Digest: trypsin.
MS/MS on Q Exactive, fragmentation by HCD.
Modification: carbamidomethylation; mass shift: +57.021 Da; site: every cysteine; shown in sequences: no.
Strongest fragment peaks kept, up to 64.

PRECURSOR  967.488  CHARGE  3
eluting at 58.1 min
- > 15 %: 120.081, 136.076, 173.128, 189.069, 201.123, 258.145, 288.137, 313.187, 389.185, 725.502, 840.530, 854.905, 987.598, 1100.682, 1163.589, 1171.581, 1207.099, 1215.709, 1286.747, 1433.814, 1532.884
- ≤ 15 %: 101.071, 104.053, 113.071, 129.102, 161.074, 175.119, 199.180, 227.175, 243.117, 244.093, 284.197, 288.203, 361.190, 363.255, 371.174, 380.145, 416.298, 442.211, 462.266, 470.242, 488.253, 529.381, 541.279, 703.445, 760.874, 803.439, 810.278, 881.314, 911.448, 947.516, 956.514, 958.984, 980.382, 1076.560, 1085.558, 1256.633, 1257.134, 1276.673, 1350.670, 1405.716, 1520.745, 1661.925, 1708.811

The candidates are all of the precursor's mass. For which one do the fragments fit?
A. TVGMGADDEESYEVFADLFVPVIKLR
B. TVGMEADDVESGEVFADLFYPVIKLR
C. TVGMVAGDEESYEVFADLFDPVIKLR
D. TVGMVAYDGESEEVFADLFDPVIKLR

Pick C, TVGMVAGDEESYEVFADLFDPVIKLR. For the b and y ions, the match counts are 11 for A, 11 for B, 24 for C and 22 for D.

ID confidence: 0.99
Fragment matches: 104.053 imm(M), 120.081 imm(F), 136.076 imm(Y), 161.074 int. GM-CO, 173.128 a2, 175.119 y1, 189.069 int. GM, 201.123 b2, 244.093 int. AGD, 258.145 b3, 288.137 int. VGM, 288.203 y2, 361.190 a4, 363.255 y6^2, 371.174 b4-H2O, 380.145 int. ESY, 389.185 b4, 416.298 y3, 470.242 b5-H2O, 488.253 b5, 529.381 y4, 541.279 b6-H2O, 725.502 y6, 840.530 y7, 947.516 y16-H2O^2, 956.514 y16^2, 987.598 y8, 1076.560 y18-H2O^2, 1085.558 y18^2, 1100.682 y9, 1171.581 y20^2, 1207.099 y21^2, 1215.709 y10, 1256.633 y22^2, 1257.134 y22^2 M+1, 1286.747 y11, 1350.670 y24^2, 1433.814 y12, 1532.884 y13, 1661.925 y14